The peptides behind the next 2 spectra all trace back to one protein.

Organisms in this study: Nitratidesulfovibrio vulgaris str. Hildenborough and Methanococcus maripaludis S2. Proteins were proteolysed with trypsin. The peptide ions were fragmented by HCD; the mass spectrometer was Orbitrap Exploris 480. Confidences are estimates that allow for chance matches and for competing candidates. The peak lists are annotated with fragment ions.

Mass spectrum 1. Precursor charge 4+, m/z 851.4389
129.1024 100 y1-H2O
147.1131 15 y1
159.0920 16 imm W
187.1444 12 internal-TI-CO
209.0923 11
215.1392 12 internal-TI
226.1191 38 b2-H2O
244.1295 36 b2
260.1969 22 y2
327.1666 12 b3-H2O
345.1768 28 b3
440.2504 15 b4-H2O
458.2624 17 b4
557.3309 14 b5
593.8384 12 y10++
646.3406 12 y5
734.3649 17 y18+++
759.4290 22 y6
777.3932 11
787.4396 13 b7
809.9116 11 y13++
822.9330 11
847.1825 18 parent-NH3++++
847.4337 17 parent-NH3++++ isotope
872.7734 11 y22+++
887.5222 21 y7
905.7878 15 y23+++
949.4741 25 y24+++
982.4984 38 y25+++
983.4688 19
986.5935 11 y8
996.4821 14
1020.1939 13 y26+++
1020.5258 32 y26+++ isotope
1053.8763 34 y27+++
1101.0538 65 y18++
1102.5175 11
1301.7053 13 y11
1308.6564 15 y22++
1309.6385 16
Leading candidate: DKTIVMVASEKPIEQDWMDEAVKLQEELK
Chance of being right: 99%
Also possible: none

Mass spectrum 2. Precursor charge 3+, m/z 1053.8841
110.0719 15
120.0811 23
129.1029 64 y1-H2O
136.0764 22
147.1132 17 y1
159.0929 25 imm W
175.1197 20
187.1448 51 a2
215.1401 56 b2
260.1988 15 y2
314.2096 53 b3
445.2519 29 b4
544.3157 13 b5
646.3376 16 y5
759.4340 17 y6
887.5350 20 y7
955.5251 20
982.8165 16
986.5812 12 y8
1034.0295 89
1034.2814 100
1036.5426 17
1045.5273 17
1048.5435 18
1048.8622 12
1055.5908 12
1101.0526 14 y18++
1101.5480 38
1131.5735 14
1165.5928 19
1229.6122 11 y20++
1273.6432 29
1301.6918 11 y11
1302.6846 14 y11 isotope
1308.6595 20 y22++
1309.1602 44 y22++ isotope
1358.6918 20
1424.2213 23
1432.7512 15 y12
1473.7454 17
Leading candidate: TIVMVASEKPIEQDWMDEAVKLQEELK
Chance of being right: 90%
Also possible: none

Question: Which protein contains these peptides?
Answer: Methanogenesis marker protein 17 (MMP0656, Q6LZH2, Methanococcus maripaludis).

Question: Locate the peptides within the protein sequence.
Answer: DKTIVMVASEKPIEQDWMDEAVKLQEELK (152-180), TIVMVASEKPIEQDWMDEAVKLQEELK (154-180).

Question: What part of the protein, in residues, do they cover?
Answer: Together they cover 29 out of 183 residues (16%).